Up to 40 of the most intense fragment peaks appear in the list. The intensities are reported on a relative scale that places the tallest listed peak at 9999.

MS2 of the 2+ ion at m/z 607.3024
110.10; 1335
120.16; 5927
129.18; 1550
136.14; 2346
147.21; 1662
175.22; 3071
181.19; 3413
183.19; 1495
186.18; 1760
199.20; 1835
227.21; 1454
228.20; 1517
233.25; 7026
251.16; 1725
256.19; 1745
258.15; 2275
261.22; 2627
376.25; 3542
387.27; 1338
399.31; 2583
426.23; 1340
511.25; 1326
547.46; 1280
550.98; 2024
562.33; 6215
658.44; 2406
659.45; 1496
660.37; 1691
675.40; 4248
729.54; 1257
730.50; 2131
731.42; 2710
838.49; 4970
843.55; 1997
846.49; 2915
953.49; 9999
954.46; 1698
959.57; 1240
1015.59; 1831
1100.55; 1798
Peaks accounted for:
- y1, 175.22
- y3, 399.31
- y4, 562.33
- y5, 675.40
- y6, 838.49
- y7, 953.49
- y8, 1100.55
- y8^2+, 550.98
- b2, 261.22
- b3, 376.25
- y5-NH3, 658.44
- a2, 233.25
- Imm-H, 110.10
- Imm-F, 120.16
- Imm-Y, 136.14
- y7 iso1, 954.46
Top candidate: LFDYLYSHR
Probability: 99%
Other contenders: n/a
Mods: none
Monoisotopic mass: 1212.5928 Da
Precursor error: -2.1 ppm
Share of listed intensity explained: 59%
Backbone bonds with an ion: 7 of 8
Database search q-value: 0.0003
Order taken from the database: S7-H8

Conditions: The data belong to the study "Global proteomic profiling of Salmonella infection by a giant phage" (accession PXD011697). Sample conditions: organism: Salmonella enterica serovar Typhimurium; material: cells; medium: M9CA medium with glucose. The sample was digested using trypsin. Acquisition instrument: Orbitrap Fusion Lumos. The fragment scans are low resolution (about ±0.5 m/z).